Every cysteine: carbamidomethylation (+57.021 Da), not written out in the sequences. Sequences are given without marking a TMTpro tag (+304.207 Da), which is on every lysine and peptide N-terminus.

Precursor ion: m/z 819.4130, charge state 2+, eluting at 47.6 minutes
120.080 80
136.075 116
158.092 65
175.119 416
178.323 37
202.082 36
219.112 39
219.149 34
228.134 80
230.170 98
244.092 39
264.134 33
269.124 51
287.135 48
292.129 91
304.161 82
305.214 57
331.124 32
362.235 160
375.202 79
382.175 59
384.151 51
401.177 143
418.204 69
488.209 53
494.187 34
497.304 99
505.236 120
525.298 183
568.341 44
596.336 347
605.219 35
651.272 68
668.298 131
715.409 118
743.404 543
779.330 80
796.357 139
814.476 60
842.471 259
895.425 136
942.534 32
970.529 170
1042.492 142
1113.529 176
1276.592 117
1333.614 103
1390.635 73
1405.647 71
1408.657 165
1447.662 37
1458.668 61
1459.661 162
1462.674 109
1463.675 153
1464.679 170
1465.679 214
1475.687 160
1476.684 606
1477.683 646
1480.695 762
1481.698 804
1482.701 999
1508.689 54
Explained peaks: 743.404 b4, 175.119 y1, 596.336 b3, 842.471 b5, 525.298 b2, 1113.529 y9, 970.529 b6, 362.235 b1, 401.177 y3-NH3, 1042.492 y8, 796.357 y6, 895.425 y7, 668.298 y5, 505.236 y4, 715.409 a4, 1276.592 y10, 136.075 immonium Y, 497.304 a2, 304.161 y2, 120.080 immonium F, 779.330 y6-NH3, 375.202 internal-FVQ, 418.204 y3, 651.272 y5-NH3, 158.092 y1-NH3, 814.476 a5, 382.175 internal-YAF, 305.214 cleaved tag, 488.209 y4-NH3, 287.135 y2-NH3, 568.341 a3, 494.187 internal-YSNE, 942.534 a6, 331.124 internal-SNE
Candidate: GYAFVQYSNER (confident)
Theoretical neutral mass: 1636.8170 Da | Error: -3.4 ppm | Matched intensity: 43% | Bond coverage: 10 of 10 | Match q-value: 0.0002 | Protein: RNA-binding protein Raly (RALY, Q9UKM9) | Protein positions: 56-66 | Organism: Homo sapiens | Observed mass: 1636.811 Da | Order taken from the database: none

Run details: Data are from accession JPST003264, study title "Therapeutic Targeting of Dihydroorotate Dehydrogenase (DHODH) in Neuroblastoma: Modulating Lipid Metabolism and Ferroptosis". Sampled organism(s): Homo sapiens. Experimental condition: strain: SK-N-BE(2)C; material: cells; medium: DMEM with 10% fetal bovine serum; mixed conditions: Regorafenib vs DMSO vehicle, DHODH shRNA knockdown vs LacZ control; fraction: fraction 7. Proteins were subjected to digestion with trypsin. Instrument used: Orbitrap Fusion Lumos. Fragmentation used: HCD.